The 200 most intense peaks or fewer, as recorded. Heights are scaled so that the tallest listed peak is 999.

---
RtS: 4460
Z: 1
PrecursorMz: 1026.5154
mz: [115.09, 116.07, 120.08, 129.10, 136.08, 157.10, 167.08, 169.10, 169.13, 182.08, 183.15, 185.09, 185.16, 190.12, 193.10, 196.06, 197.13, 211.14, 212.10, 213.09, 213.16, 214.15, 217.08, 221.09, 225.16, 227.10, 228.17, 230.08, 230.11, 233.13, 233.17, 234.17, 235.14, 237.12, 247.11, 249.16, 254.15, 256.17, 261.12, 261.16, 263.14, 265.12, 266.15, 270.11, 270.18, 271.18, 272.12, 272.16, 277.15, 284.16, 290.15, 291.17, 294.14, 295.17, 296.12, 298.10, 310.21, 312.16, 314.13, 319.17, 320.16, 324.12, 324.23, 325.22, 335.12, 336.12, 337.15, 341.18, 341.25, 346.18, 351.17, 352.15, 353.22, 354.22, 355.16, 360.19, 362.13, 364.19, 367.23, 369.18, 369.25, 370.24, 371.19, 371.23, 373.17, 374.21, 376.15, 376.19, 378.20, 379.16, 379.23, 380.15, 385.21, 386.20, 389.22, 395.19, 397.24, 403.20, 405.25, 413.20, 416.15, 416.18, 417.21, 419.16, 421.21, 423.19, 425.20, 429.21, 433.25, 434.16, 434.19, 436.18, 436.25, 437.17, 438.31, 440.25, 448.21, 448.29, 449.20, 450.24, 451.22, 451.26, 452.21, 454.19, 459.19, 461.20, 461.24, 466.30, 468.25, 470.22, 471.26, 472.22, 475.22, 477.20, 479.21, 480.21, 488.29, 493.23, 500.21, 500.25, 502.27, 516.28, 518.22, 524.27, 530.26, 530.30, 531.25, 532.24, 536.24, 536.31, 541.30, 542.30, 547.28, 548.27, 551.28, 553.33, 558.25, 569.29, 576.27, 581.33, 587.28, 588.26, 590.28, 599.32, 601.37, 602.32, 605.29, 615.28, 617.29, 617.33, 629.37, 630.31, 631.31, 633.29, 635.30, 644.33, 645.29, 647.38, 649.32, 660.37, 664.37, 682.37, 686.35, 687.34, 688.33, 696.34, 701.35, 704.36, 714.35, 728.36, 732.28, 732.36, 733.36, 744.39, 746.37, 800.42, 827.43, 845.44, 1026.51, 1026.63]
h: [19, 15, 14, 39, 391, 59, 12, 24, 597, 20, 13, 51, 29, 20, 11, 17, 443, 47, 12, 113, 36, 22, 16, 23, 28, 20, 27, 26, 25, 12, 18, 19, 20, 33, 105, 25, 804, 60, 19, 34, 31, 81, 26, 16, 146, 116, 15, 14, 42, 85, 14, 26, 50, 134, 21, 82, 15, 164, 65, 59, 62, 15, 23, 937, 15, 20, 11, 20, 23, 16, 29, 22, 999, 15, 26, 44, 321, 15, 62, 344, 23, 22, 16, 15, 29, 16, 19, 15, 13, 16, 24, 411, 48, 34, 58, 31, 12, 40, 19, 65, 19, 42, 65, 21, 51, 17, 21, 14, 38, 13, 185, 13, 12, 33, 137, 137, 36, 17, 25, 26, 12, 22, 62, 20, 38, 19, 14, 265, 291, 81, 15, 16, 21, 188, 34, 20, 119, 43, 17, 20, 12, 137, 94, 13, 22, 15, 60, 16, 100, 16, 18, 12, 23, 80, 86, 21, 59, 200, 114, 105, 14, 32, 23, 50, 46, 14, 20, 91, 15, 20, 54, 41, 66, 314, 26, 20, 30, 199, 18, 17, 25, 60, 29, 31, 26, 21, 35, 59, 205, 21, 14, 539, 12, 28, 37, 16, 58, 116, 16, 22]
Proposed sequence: YTDPVGVLY (0.99)
Modifications: none | Elemental formula: C49H71N9O15 | Error: +1.1 ppm | Share of listed intensity explained: 44% | Backbone bonds with an ion: 7 of 8 | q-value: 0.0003 | Protein: Phosphatidylcholine-sterol acyltransferase (LCAT, P04180) | Taxon: Homo sapiens | Neutral mass: 1025.508 Da
Ions assigned:
ion	m/z
y1	182.08
y2	295.17
y4	451.26
y6	647.38
b2	265.12
b3	380.15
b4	477.20
b5	576.27
b6	633.29
b7	732.36
b8	845.44
y2-18	277.15
y4-18	433.25
y7-18	744.39
b4-18	459.19
b5-18	558.25
b6-18	615.28
b7-18	714.35
b8-18	827.43
a2	237.12
a3	352.15
a4	449.20
a5	548.27
a6	605.29
a7	704.36
prec	1026.51
int PVG	254.15
int VGV	256.17
int GVL	270.18
int TDP-18	296.12
int DPV	312.16
int TDP	314.13
int PVGV	353.22
int DPVG	369.18
int VGVL	369.25
int TDPV	413.20
int PVGVL	466.30
immonium Y	136.08
int PVGV isotope	354.22
b7 isotope	733.36

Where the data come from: Biological source: Homo sapiens. The sample: extract: HLA-I bound peptides (immunoprecipitation). Digestion: none; peptides measured without protease treatment. Data were collected with HCD fragmentation on Orbitrap Fusion Lumos.